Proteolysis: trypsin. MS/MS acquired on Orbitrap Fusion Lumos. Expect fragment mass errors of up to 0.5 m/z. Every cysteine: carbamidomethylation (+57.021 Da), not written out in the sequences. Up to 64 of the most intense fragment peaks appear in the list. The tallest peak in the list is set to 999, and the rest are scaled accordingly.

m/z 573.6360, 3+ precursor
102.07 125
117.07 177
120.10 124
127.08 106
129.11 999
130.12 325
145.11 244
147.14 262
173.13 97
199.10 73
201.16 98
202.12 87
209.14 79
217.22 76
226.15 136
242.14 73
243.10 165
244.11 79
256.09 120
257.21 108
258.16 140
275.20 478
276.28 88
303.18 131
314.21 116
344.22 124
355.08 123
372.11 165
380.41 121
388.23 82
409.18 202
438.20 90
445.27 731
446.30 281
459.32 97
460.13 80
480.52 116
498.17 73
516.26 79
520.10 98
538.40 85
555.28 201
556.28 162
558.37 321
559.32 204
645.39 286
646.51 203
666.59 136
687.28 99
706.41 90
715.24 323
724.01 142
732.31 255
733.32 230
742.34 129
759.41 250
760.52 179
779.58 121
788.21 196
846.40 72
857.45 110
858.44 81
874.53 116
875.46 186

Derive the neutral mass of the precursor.
That works out to 1717.886 Da: (m/z − 1.00728) × 3.

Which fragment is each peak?
147.14  y1 +K
275.20  y2 +K
388.23  y3 +I
445.27  y4 +G
558.37  y5 +I
645.39  y6 +S
759.41  y7 +N
380.41  y7 2+
874.53  y8 +D
438.20  y8 2+
788.21  y14 2+
145.11  b2 +GS
516.26  b5 +ENK
732.31  b7 +TD
129.11  y1-H2O
258.16  y2-NH3
127.08  b2-H2O
256.09  b3-H2O
498.17  b5-H2O
715.24  b7-NH3
117.07  a2
666.59  y12 2+ or b13 2+
446.30  y4 iso1

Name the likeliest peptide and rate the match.
GSENKTDLDNSIGIKK (confidence 0.99)

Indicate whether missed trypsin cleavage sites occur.
It contains 2, located after K5 and K15.

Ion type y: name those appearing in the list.
y1, y2, y3, y4, y5, y6, y7, y8 and y14.

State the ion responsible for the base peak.
The peak at m/z 129.11 is the ion y1-H2O, which here means the last residue (K), charge 1+ after loss of water.

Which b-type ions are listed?
b2, b5 and b7.